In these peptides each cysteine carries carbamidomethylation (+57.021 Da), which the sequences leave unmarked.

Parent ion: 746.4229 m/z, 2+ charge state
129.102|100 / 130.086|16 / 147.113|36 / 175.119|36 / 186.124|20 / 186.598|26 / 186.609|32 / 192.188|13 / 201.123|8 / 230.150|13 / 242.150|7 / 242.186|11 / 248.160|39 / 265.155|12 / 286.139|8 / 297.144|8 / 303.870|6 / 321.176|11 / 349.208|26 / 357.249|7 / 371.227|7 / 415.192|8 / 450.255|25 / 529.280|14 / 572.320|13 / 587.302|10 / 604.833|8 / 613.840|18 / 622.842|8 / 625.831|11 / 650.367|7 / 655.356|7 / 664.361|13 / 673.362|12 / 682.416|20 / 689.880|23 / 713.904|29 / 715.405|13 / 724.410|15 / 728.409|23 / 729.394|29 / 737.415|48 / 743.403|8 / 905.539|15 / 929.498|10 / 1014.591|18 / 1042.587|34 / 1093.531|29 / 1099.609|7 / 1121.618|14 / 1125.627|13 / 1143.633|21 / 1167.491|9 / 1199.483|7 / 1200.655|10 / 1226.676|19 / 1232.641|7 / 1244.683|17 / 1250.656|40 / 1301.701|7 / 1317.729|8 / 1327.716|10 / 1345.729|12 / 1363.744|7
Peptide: LKETDRVSITTTK
ID confidence: near certain
Calculated monoisotopic mass: 1490.8304 Da; Precursor error: +0.6 ppm; Backbone bonds with an ion: 11 of 12; Protein match: Titin (TTN, Q8WZ42); Taxon: Homo sapiens; Precursor neutral mass: 1490.831 Da; Stretches of unproven order: T4-D5
Matched peaks: 129.102 [y1-H2O]; 130.086 [y1-NH3]; 147.113 [y1]; 201.123 [SI internal]; 230.150 [y2-H2O]; 242.186 [b2]; 248.160 [y2]; 349.208 [y3]; 371.227 [b3]; 450.255 [y4]; 572.320 [b10(2+)]; 587.302 [b5]; 613.840 [b11-H2O(2+)]; 622.842 [b11(2+)]; 625.831 [y11(2+)]; 650.367 [y6]; 664.361 [b12-H2O(2+)]; 673.362 [b12(2+)]; 689.880 [y12(2+)]; 715.405 [a6]; 737.415 [p-H2O(2+)]; 743.403 [b6]; 905.539 [y8]; 929.498 [b8]; 1014.591 [a9]; 1042.587 [b9]; 1121.618 [y10]; 1125.627 [b10-H2O]; 1143.633 [b10]; 1226.676 [b11-H2O]; 1232.641 [y11-H2O]; 1244.683 [b11]; 1250.656 [y11]; 1317.729 [a12]; 1327.716 [b12-H2O]; 1345.729 [b12]

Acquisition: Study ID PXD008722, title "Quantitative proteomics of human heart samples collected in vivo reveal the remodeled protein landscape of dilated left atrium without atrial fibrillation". Origin (species): Homo sapiens. Conditions of this sample: material: right atrium biopsy; clinical group: mitral valve regurgitation; fraction: 4. For digestion, trypsin was used. The mass spectrometer used was Q Exactive, with HCD as the fragmentation method.